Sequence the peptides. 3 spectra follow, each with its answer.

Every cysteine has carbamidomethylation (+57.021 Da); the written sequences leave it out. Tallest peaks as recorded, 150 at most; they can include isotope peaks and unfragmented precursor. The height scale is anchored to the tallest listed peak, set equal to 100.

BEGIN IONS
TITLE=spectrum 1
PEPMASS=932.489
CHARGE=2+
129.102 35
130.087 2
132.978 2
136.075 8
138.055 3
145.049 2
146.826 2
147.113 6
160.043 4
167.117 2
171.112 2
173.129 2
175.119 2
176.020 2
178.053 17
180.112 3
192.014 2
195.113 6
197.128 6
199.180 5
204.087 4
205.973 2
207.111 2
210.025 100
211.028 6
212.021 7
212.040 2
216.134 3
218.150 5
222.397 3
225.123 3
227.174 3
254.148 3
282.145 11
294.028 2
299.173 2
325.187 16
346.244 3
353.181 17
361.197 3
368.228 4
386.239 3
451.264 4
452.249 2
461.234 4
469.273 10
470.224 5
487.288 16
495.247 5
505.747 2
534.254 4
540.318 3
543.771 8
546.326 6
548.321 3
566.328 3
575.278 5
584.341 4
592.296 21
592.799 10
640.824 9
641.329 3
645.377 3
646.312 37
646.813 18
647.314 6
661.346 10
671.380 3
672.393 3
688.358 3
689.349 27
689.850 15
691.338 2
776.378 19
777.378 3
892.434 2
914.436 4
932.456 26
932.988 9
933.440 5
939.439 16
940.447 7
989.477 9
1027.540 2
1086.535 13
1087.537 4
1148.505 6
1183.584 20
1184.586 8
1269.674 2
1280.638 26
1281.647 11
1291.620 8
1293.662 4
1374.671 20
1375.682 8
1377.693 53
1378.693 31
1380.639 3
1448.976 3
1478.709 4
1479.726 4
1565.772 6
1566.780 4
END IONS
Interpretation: GLKSTPPPPPPGFSSNQR
How sure: 99%
PTMs: none | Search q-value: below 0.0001 | Neutral mass: 1862.963 Da | Stretches of unproven order: G1-L2, P11-Q17
Peaks accounted for: 1377.693 y13 | 1378.693 y13 iso1 | 689.349 y13^2+ | 1280.638 y12 | 592.296 y11^2+ | 1183.584 y11 | 487.288 b5 | 689.850 y13^2+ iso1 | 1086.535 y10 | 1281.647 y12 iso1 | 592.799 y11^2+ iso1 | 469.273 b5-H2O | 989.477 y9 | 640.824 y12^2+ | 1184.586 y11 iso1 | 543.771 y10^2+ | 1565.772 y15 | 495.247 y9^2+ | 1566.780 y15 iso1 | 368.228 b4-H2O | 584.341 b6 | 1087.537 y10 iso1 | 386.239 b4 | 641.329 y12^2+ iso1 | 566.328 b6-H2O | 892.434 y8 | 175.119 y1 | 171.112 b2

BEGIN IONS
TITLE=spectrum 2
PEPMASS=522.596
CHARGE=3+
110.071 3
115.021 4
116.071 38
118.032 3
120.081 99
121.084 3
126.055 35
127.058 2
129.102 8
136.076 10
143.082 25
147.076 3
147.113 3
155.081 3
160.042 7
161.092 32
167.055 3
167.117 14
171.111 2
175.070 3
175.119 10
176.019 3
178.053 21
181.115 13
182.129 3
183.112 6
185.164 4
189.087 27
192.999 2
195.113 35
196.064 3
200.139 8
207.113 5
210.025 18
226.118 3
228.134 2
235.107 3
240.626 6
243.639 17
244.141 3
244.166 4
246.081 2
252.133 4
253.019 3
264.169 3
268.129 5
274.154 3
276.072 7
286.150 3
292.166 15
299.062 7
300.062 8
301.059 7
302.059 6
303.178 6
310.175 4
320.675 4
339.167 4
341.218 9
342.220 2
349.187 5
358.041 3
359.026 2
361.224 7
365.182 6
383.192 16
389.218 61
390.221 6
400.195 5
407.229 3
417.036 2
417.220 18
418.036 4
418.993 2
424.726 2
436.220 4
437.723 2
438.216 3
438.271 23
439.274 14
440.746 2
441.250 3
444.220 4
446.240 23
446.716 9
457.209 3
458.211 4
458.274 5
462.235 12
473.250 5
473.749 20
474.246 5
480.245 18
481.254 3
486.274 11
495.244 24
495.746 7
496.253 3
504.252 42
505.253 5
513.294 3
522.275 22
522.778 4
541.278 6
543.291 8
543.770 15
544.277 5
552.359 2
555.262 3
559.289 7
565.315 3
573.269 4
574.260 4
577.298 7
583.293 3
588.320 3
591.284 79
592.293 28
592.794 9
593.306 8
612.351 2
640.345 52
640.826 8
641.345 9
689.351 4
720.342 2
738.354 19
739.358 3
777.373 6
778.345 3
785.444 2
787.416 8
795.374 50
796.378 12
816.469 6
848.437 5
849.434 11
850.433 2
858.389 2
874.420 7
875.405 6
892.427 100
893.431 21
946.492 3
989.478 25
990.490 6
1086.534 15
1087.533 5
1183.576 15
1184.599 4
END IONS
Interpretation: STPPPPPPGFSSNQR
How sure: 99%
PTMs: none | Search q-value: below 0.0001 | Neutral mass: 1564.766 Da | Stretches of unproven order: S1-T2
Peaks accounted for: 892.427 y8 | 120.081 imm. F | 591.284 y5 | 389.218 internal PPPP | 795.374 y7 | 504.252 y4 | 195.113 internal PP | 161.092 a2 | 592.293 y5 iso1 | 189.087 b2 | 989.478 y9 | 495.244 y9^2+ | 446.240 internal PPPPG | 893.431 y8 iso1 | 738.354 y6 | 480.245 b5 | 417.220 y3 | 383.192 b4 | 1086.534 y10 | 292.166 internal PPP | 1183.576 y11 | 543.770 y10^2+ | 167.117 internal PP-CO | 796.378 y7 iso1 | 462.235 b5-H2O | 486.274 internal PPPPP | 175.119 y1 | 446.716 y8^2+ | 543.291 internal PPPPPG | 640.826 y12^2+ | 593.306 internal PPPPGF | 874.420 y8-H2O | 577.298 b6 | 559.289 b6-H2O | 495.746 y9^2+ iso1 | 390.221 internal PPPP iso1 | 990.490 y9 iso1 | 303.178 y2 | 875.405 y8-NH3 | 365.182 b4-H2O | 349.187 internal PPPG | 268.129 b3-H2O | 544.277 y10^2+ iso1 | 505.253 y4 iso1 | 1087.533 y10 iso1 | 400.195 y3-NH3 | 207.113 internal FS-CO | 574.260 y5-NH3 | 252.133 internal PPG | 689.351 y13^2+ | 573.269 y5-H2O | 496.253 internal PPPGF | 121.084 imm. F iso1 | 147.076 internal SS-CO | 235.107 internal FS | 286.150 y2-NH3 | 778.345 y7-NH3 | 739.358 y6 iso1 | 583.293 y11-H2O^2+ | 155.081 internal PG | 175.070 internal SS | 720.342 y6-H2O

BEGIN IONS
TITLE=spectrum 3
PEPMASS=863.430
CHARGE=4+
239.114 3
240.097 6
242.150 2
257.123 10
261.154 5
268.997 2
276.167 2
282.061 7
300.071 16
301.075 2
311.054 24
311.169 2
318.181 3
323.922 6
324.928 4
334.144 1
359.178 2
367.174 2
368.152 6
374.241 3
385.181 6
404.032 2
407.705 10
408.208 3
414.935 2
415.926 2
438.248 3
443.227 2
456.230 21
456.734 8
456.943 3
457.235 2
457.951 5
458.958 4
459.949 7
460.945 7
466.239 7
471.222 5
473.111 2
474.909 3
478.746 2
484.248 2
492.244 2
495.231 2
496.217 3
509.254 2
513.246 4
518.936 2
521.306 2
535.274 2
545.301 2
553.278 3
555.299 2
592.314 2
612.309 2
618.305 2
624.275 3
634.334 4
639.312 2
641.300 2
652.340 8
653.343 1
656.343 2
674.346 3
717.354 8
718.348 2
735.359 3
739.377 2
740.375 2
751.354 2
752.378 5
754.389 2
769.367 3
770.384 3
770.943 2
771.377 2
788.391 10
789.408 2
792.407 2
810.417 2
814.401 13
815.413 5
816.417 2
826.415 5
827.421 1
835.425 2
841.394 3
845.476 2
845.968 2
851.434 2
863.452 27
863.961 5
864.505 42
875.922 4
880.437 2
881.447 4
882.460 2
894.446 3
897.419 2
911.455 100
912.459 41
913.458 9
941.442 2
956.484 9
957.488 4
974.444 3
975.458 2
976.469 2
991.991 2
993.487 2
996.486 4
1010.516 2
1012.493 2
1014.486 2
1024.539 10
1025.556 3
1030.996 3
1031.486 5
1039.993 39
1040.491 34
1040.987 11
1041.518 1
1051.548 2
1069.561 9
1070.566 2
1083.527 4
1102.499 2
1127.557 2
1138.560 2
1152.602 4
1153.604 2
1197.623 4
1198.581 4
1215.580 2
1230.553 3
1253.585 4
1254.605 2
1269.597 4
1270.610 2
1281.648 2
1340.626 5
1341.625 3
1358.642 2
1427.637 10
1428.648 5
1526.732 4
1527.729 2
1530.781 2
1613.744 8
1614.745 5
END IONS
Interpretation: LGFPGTTNPAIQSM[Oxidation]VQQQQQQQLPPPQSETR
How sure: 99%
PTMs: oxidation on M14 | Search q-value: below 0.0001 | Neutral mass: 3449.691 Da | Stretches of unproven order: L1-F3, P4-T7, P9-A10, S13-M14, P26-Q27, S28-E29, T30-R31
Peaks accounted for: 911.455 y8 | 912.459 y8 iso1 | 456.230 y8^2+ | 814.401 y7 | 788.391 b8 | 407.705 y7^2+ | 1024.539 y9 | 956.484 b10 | 913.458 y8 iso2 | 1069.561 b11 | 717.354 y6 | 456.734 y8^2+ iso1 | 385.181 internal QQQ | 471.222 internal PGTTN | 1197.623 b12 | 1152.602 y10 | 957.488 b10 iso1 | 408.208 y7^2+ iso1 | 894.446 y8-NH3 | 674.346 b7 | 318.181 b3 | 770.384 b8-H2O | 771.377 b8-NH3 | 1051.548 b11-H2O | 276.167 y2 | 1070.566 b11 iso1 | 492.244 y4 | 555.299 b6-H2O | 359.178 y6^2+ | 1127.557 y19^2+ | 1153.604 y10 iso1 | 1010.516 y17^2+ | 1530.781 b15 | 484.248 internal VQQQ | 457.235 y8^2+ iso2 | 656.343 b7-H2O | 334.144 internal SM[Oxidation]V

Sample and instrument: This sample is of Arabidopsis thaliana origin. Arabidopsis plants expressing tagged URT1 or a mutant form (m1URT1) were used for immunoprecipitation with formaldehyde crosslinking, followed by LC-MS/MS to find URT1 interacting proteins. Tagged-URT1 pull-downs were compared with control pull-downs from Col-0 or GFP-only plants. Cleaved with trypsin.